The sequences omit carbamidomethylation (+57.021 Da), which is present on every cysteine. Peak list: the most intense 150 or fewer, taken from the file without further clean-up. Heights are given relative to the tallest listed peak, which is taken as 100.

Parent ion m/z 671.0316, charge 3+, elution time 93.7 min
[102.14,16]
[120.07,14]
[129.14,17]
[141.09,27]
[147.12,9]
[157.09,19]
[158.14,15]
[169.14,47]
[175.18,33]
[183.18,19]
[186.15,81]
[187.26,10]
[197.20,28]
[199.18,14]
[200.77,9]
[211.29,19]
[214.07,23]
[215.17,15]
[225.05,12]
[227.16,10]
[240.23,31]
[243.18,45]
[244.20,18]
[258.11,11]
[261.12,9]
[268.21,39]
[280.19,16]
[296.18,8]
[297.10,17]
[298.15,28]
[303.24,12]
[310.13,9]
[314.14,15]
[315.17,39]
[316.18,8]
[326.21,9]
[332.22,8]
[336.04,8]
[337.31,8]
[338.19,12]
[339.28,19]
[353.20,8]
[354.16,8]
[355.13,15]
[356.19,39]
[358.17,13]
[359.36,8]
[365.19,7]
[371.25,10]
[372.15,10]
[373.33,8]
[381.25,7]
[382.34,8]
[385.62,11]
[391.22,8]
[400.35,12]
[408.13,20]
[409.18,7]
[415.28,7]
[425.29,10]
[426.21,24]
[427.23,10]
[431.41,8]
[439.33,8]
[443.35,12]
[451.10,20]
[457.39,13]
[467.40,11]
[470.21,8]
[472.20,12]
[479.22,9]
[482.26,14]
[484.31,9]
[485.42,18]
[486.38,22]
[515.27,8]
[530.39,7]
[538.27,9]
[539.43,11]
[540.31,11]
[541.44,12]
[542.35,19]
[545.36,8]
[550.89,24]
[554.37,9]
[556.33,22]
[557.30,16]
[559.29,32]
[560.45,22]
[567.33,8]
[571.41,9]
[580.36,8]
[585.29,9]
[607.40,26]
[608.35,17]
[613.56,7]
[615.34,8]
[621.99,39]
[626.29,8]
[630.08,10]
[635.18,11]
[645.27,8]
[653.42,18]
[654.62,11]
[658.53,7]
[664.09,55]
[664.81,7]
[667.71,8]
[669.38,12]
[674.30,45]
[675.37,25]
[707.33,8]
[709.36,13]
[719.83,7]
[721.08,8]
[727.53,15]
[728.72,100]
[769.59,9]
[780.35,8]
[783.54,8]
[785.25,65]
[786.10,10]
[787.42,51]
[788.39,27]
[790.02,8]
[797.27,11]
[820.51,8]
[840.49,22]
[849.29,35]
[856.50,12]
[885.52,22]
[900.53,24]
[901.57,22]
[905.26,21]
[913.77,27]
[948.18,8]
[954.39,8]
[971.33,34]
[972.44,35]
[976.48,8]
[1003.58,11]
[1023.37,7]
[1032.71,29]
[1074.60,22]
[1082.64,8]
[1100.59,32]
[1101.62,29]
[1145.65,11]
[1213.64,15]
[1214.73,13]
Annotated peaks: 175.18 = y1 +R | 303.24 = y2 +K | 559.29 = y4 +QQ | 674.30 = y5 +D | 787.42 = y6 +L | 900.53 = y7 +L | 486.38 = y8++ +A | 1100.59 = y9 +E | 550.89 = y9++ | 1213.64 = y10 +L | 607.40 = y10++ | 664.09 = y11++ +L | 728.72 = y12++ +E | 785.25 = y13++ +I | 849.29 = y14++ +Q | 913.77 = y15++ +E | 186.15 = b2 +AN | 315.17 = b3 +E | 157.09 = y1-H2O | 297.10 = b3-H2O | 538.27 = b5-H2O | 780.35 = b7-H2O | 556.33 = b5 or b10++ | 675.37 = y5 13C | 788.39 = y6 13C | 1214.73 = y10 13C
Matches: {"ANEQIELLEALLDQQKR": "99%"}
Chemical formula: C86H147N25O30 | Theoretical neutral mass: 2010.0746 Da | Mass error: -0.8 ppm | Explained intensity: 33% | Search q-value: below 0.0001 | Observed mass: 2010.073 Da

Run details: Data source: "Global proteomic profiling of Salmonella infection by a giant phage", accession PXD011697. The biological material was derived from Salmonella phage SPN3US. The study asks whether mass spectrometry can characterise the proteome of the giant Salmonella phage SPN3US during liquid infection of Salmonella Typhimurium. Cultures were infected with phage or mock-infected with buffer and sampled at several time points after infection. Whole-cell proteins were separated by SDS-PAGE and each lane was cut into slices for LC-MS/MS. Sample details: material: cells; medium: M9CA medium with glucose. The digestion used trypsin. Instrument | Orbitrap Fusion Lumos. Fragments were measured at unit resolution, so match them within 0.5 m/z.